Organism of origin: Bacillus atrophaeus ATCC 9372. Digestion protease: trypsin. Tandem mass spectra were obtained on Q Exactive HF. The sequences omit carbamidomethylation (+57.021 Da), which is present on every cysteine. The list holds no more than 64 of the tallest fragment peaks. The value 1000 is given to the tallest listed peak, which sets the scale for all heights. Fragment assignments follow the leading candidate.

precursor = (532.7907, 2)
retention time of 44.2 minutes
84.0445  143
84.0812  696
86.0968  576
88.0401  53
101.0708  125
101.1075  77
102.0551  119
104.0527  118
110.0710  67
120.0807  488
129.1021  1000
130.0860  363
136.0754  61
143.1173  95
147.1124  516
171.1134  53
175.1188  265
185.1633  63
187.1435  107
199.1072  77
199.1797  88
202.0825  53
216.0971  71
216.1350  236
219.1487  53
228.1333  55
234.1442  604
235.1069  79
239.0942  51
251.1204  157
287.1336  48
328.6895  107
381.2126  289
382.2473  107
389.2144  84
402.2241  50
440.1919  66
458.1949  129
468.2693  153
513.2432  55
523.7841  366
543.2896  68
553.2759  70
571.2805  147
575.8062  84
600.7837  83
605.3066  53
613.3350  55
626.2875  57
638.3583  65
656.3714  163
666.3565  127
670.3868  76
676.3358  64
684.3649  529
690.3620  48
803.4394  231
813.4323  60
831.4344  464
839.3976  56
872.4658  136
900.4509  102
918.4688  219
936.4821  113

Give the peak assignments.
- y1-H2O, 129.1021
- Imm-K-NH3, 84.0812
- y2, 234.1442
- Imm-L/I, 86.0968
- b6, 684.3649
- y1, 147.1124
- Imm-F, 120.0807
- b7, 831.4344
- prec-H2O^2+, 523.7841
- y1-NH3, 130.0860
- y3, 381.2126
- y2-H2O, 216.1350
- a7, 803.4394
- b8, 918.4688
- a6, 656.3714
- y8^2+, 468.2693
- b5, 571.2805
- Imm-E-H2O, 84.0445
- b4, 458.1949
- b6-H2O, 666.3565
- a1, 102.0551
- y6^2+, 382.2473
- b8-H2O, 900.4509
- int FS, 235.1069
- Imm-K, 101.1075
- b5-H2O, 553.2759
- a5, 543.2896
- b4-H2O, 440.1919
- b7-H2O, 813.4323
- Imm-D, 88.0401

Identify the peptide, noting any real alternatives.
EGDRIIFSK
Assignment confidence: firm, 99%
Not ruled out: nothing close

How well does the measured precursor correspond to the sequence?
Compared with the calculated m/z (532.7904), the error amounts to +0.6 ppm.